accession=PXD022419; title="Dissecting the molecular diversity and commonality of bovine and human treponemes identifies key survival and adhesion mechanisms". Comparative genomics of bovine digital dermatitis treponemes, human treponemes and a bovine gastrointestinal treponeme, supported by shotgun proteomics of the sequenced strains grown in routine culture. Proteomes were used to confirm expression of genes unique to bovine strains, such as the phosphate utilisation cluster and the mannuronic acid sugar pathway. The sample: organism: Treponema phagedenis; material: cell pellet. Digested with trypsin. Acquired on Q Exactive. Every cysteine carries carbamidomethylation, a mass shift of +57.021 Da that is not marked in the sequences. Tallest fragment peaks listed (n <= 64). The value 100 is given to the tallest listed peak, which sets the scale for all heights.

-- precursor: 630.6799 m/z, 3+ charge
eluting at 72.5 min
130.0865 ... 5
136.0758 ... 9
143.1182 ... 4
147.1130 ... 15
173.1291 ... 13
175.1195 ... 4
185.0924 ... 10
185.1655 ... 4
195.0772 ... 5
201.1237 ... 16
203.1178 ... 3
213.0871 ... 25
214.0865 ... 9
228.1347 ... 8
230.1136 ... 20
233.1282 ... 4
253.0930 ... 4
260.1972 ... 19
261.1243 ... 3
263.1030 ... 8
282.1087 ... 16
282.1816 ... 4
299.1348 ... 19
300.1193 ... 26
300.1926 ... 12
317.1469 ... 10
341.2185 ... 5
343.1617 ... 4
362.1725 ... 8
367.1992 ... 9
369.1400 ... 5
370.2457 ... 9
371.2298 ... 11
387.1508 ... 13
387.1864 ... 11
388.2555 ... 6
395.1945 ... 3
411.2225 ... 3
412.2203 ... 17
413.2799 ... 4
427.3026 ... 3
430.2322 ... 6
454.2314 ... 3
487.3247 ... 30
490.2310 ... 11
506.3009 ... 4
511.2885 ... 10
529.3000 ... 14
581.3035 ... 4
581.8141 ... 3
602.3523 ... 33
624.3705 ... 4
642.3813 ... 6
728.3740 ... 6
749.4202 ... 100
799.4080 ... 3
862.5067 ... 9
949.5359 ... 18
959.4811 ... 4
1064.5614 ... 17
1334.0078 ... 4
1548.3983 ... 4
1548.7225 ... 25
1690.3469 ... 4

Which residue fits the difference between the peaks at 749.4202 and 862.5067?
The gap is 113.0865, which matches leucine or isoleucine (L/I), residue mass 113.0841.

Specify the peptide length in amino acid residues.
Number of residues: 17.

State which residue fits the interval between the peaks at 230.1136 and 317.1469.
Observed 87.0333, residue mass 87.0320, matched to serine (S).

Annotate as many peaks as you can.
130.0865 (y1-NH3+) | 147.1130 (y1+) | 173.1291 (SI-CO internal) | 185.0924 (SP internal) | 201.1237 (SI internal) | 213.0871 (b2-NH3+) | 228.1347 (VQ internal) | 230.1136 (b2+) | 260.1972 (y2+) | 263.1030 (FD internal) | 282.1816 (SIV-H2O internal) | 299.1348 (b3-H2O+) | 300.1193 (b3-NH3+) | 300.1926 (SIV internal) | 317.1469 (b3+) | 341.2185 (VQI internal) | 343.1617 (DVQ internal) | 362.1725 (FDV internal) | 370.2457 (y3-H2O+) | 371.2298 (y3-NH3+) | 387.1508 (SPDS internal) | 388.2555 (y3+) | 412.2203 (b4-H2O+) | 430.2322 (b4+) | 487.3247 (y4+) | 490.2310 (FDVQ internal) | 511.2885 (b5-H2O+) | 529.3000 (b5+) | 602.3523 (y5+) | 624.3705 (b6-H2O+) | 642.3813 (b6+) | 749.4202 (y6+) | 862.5067 (y7+) | 949.5359 (y8+) | 1064.5614 (y9+)

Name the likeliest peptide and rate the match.
1) TQSIVISPDSIFDVQIK | very strong, 99%

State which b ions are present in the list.
b2, b3, b4, b5 and b6.